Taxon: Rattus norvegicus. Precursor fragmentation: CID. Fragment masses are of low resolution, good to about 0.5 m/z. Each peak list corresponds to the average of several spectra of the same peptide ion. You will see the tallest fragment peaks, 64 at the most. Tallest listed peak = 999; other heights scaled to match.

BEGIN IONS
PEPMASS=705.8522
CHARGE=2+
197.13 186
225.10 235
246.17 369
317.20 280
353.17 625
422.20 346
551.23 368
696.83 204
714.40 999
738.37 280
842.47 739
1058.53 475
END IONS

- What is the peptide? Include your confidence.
  Q(-17.03)LQSEQPQTAAAR, 0.99

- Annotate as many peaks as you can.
  197.13 a2 | 225.10 b2 | 246.17 y2 | 317.20 y3 | 353.17 b3 | 422.20 b4-H2O or y8^2 | 551.23 b5-H2O | 696.83 p-H2O^2 | 714.40 y7 | 842.47 y8 | 1058.53 y10